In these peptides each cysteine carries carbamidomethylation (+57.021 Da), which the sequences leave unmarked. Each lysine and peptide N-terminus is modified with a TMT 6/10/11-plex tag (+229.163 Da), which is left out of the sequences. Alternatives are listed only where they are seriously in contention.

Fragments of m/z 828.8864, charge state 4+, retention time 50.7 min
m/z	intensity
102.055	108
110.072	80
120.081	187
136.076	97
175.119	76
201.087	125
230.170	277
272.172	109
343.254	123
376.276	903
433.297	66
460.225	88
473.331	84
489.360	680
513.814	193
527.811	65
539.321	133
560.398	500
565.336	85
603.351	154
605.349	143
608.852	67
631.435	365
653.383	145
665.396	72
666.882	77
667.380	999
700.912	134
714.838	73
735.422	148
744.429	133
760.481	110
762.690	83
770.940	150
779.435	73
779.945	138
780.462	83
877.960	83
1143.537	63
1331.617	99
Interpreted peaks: 102.055 (E immonium), 120.081 (F immonium), 201.087 (int(AE)), 230.170 (cleaved tag), 376.276 (y1), 489.360 (y2), 539.321 (b5^2), 560.398 (y3), 603.351 (b6^2), 605.349 (b3), 631.435 (y4), 667.380 (b7^2), 760.481 (y5)
What it could be:
1) FIDKDQQPS[Phospho]GS[Phospho]EGEDDDAEAALK [0.90]
PTMs: phosphorylation on S9 and phosphorylation on S11
Calculated monoisotopic mass: 3311.5092 Da
Explained intensity: 64%
Taxon: Mus musculus
Residues the ladder does not order: F1-D3, K4-D5, P8-A18

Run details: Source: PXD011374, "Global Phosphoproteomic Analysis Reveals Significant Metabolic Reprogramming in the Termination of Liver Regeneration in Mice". The sample was taken from Mus musculus. Sample details: material: liver; extract: phosphopeptides (IMAC enrichment). The peptides come from proteins digested with trypsin. Mass spectrometer: Q Exactive Plus. Fragmentation method: HCD.